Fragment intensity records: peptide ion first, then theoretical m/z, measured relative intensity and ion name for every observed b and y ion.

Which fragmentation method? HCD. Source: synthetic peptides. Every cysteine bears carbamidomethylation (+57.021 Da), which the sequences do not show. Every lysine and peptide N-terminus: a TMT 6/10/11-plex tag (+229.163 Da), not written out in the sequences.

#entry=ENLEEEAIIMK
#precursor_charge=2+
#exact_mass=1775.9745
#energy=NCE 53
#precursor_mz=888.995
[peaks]
359.213 : 100 b(1); 376.276 : 21 y(1); 473.256 : 92 b(2)
507.316 : 14 y(2); 586.340 : 25 b(3); 620.400 : 4 y(3)
715.382 : 37 b(4); 844.425 : 27 b(5); 973.468 : 18 b(6)
1044.505 : 4 b(7)

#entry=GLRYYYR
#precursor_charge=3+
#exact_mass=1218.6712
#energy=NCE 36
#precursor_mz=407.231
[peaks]
175.119 : 100 y(1); 278.692 : 27 b(3)++; 287.192 : 23 b(1)
338.182 : 24 y(2); 400.276 : 23 b(2); 410.709 : 2 y(5)++
441.755 : 15 b(5)++; 467.251 : 3 y(6)++; 501.246 : 37 y(3)
664.309 : 33 y(4)

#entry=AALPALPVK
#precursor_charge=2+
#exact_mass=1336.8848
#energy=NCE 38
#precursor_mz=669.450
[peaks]
301.207 : 25 b(1); 372.244 : 87 b(2); 376.276 : 33 y(1)
475.344 : 3 y(2); 485.328 : 92 b(3); 572.397 : 100 y(3)
582.381 : 4 b(4); 653.418 : 25 b(5); 685.481 : 15 y(4)
756.518 : 5 y(5); 766.502 : 27 b(6); 853.571 : 67 y(6)
962.624 : 3 b(8); 966.655 : 7 y(7); 1037.692 : 5 y(8)

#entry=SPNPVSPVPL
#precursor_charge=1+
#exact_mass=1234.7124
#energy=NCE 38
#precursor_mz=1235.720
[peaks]
229.155 : 55 y(2); 317.202 : 61 b(1); 328.223 : 2 y(3)
414.255 : 2 b(2); 425.276 : 2 y(4); 512.308 : 3 y(5)
528.298 : 100 b(3); 625.351 : 29 b(4); 708.429 : 2 y(7)
724.419 : 48 b(5); 811.451 : 51 b(6); 908.504 : 6 b(7)
1007.572 : 10 b(8)

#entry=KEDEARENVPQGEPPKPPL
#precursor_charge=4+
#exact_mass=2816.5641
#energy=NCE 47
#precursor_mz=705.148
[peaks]
132.102 : 1 y(1); 229.155 : 100 y(2); 294.218 : 2 b(1)++
326.207 : 63 y(3); 358.739 : 3 b(2)++; 396.564 : 4 b(6)+++
416.252 : 24 b(3)++; 439.289 : 7 y(6)++; 439.579 : 3 b(7)+++
477.593 : 11 b(8)+++; 480.774 : 7 b(4)++; 510.616 : 3 b(9)+++
516.292 : 5 b(5)++; 542.967 : 6 b(10)+++; 585.653 : 2 b(11)+++
587.428 : 5 b(1); 594.343 : 4 b(6)++; 604.660 : 3 b(12)+++
644.877 : 2 y(10)++; 658.864 : 3 b(7)++; 683.465 : 6 y(4)
715.886 : 13 b(8)++; 744.388 : 1 y(18)+++; 751.432 : 16 y(12)++
765.420 : 4 b(9)++; 780.518 : 4 y(5); 813.946 : 1 b(10)++
831.498 : 10 b(3); 877.571 : 4 y(6); 877.976 : 1 b(11)++
906.486 : 2 b(12)++; 960.540 : 3 b(4); 971.008 : 2 b(13)++

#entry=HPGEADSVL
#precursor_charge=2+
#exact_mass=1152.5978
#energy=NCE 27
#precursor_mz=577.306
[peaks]
132.102 : 3 y(1); 231.170 : 7 y(2); 318.202 : 1 y(3)
325.677 : 4 b(4)++; 361.195 : 4 b(5)++; 367.229 : 18 b(1)
418.709 : 31 b(6)++; 462.225 : 100 b(7)++; 511.759 : 21 b(8)++
521.303 : 1 b(3); 650.346 : 4 b(4); 721.383 : 4 b(5)
787.383 : 6 y(8); 836.410 : 6 b(6); 923.442 : 15 b(7)
1022.510 : 4 b(8)

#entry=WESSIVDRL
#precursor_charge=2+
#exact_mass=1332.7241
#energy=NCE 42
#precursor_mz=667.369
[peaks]
132.102 : 8 y(1); 288.203 : 100 y(2); 403.230 : 6 y(3)
416.250 : 27 b(1); 502.298 : 7 y(4); 545.292 : 26 b(2)
601.822 : 11 b(8)++; 615.382 : 2 y(5); 632.324 : 21 b(3)
719.356 : 73 b(4); 789.446 : 19 y(7); 832.440 : 29 b(5)
918.489 : 8 y(8); 931.509 : 7 b(6); 1046.536 : 21 b(7)

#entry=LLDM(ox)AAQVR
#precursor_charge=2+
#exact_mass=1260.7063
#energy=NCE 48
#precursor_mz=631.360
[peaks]
175.119 : 100 y(1); 274.187 : 17 y(2); 343.254 : 88 b(1)
402.246 : 8 y(3); 456.338 : 33 b(2); 473.283 : 15 y(4)
544.320 : 27 y(5); 571.365 : 87 b(3); 718.401 : 6 b(4)
789.438 : 2 b(5)

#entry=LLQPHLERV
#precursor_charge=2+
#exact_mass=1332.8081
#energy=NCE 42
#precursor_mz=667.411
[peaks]
274.187 : 25 y(2); 343.254 : 73 b(1); 403.230 : 4 y(3)
409.758 : 29 b(5)++; 456.338 : 56 b(2); 466.300 : 6 b(6)++
516.314 : 7 y(4); 530.821 : 8 b(7)++; 584.397 : 100 b(3)
608.872 : 5 b(8)++; 653.373 : 4 y(5); 681.450 : 3 b(4)
750.426 : 26 y(6); 818.509 : 9 b(5); 878.484 : 6 y(7)
991.568 : 16 y(8); 1060.635 : 7 b(7)

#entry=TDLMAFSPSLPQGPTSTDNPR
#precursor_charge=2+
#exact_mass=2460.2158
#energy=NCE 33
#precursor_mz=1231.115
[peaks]
175.119 : 13 y(1); 272.172 : 26 y(2); 331.218 : 13 b(1)
386.215 : 86 y(3); 446.245 : 100 b(2); 501.242 : 7 y(4)
559.329 : 50 b(3); 602.289 : 6 y(5); 689.321 : 10 y(6)
690.369 : 75 b(4); 761.406 : 88 b(5); 887.422 : 8 y(8)
908.475 : 81 b(6); 944.443 : 20 y(9); 995.507 : 73 b(7)
1169.555 : 89 y(11); 1179.592 : 17 b(9); 1282.639 : 9 y(12)
1292.676 : 39 b(10); 1369.671 : 9 y(13); 1466.723 : 45 y(14)
1553.755 : 21 y(15); 1771.861 : 6 y(17)

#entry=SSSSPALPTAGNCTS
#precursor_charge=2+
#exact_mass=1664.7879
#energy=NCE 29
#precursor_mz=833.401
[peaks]
207.098 : 1 y(2); 317.202 : 1 b(1); 367.128 : 6 y(3)
404.234 : 2 b(2); 481.171 : 1 y(4); 491.266 : 4 b(3)
538.193 : 2 y(5); 578.298 : 17 b(4); 609.230 : 5 y(6)
710.277 : 1 y(7); 746.388 : 35 b(6); 807.330 : 43 y(8)
859.472 : 100 b(7); 920.414 : 3 y(9); 956.525 : 1 b(8)
1057.573 : 8 b(9); 1088.504 : 2 y(11); 1128.610 : 8 b(10)
1185.631 : 3 b(11); 1299.674 : 4 b(12)

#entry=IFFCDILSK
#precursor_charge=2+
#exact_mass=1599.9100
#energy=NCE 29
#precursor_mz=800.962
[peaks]
343.254 : 100 b(1); 376.276 : 28 y(1); 463.308 : 43 y(2)
490.323 : 46 b(2); 576.392 : 34 y(3); 637.391 : 23 b(3)
689.476 : 93 y(4); 797.422 : 16 b(4); 804.503 : 22 y(5)
912.449 : 87 b(5); 964.534 : 42 y(6); 1025.533 : 30 b(6)
1111.602 : 40 y(7); 1138.617 : 30 b(7); 1225.649 : 16 b(8)
1258.670 : 96 y(8)

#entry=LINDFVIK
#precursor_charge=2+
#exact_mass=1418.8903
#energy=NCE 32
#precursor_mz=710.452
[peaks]
343.254 : 70 b(1); 376.276 : 63 y(1); 456.338 : 44 b(2)
489.360 : 43 y(2); 570.381 : 16 b(3); 588.428 : 21 y(3)
685.408 : 100 b(4); 735.497 : 83 y(4); 832.477 : 31 b(5)
850.524 : 17 y(5); 931.545 : 42 b(6); 964.567 : 48 y(6)
1044.629 : 31 b(7); 1077.651 : 44 y(7)

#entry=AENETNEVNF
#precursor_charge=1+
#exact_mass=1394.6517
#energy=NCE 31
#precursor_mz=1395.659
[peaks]
280.129 : 1 y(2); 301.207 : 11 b(1); 430.250 : 19 b(2)
544.293 : 17 b(3); 673.335 : 37 b(4); 774.383 : 26 b(5)
888.426 : 38 b(6); 1017.469 : 100 b(7); 1116.537 : 46 b(8)
1230.580 : 23 b(9)